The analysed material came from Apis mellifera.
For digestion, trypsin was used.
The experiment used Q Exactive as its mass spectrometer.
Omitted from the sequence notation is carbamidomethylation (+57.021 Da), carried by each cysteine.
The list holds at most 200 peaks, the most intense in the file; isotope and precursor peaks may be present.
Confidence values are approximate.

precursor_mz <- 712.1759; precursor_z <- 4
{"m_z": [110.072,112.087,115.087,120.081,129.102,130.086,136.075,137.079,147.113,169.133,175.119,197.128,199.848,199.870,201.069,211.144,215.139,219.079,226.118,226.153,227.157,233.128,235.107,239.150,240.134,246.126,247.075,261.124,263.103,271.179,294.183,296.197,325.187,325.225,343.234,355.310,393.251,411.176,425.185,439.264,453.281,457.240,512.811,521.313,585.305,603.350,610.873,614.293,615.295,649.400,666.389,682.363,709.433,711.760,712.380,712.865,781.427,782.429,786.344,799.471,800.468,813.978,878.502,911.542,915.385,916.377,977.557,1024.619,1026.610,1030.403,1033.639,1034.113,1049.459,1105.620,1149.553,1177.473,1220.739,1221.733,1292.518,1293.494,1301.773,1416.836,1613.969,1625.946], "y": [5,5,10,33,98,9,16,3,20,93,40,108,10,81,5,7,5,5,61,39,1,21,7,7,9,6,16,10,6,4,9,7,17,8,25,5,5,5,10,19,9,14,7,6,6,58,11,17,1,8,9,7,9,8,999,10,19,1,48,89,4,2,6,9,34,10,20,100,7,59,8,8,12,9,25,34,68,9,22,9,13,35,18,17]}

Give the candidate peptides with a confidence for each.
VPVPQPYPVQKPVPVPVPKPVPYPVK [99%]

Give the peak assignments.
- 197.128: b2
- 1024.619: y9
- 129.102: y1-H2O
- 169.133: a2
- 799.471: y7
- 1220.739: y11
- 226.118: int PQ
- 603.350: y5
- 226.153: int KP
- 343.234: y3
- 233.128: int PY-CO
- 977.557: b9
- 147.113: y1
- 781.427: b7
- 1625.946: b15
- 325.187: int VPQ
- 136.075: imm Y
- 610.873: y11++
- 261.124: int PY
- 1105.620: b10
- 294.183: int PVP
- 453.281: int PVQK
- 911.542: b17++
- 130.086: y1-NH3
- 1221.733: y11 M+1
- 649.400: int PVQKPV
- 325.225: y3-H2O
- 512.811: y9++
- 296.197: b3
- 585.305: int PYPVQ
- 521.313: b5
- 393.251: b4
- 800.468: y7 M+1
- 137.079: imm Y M+1
- 782.429: b7 M+1
- 227.157: int KP M+1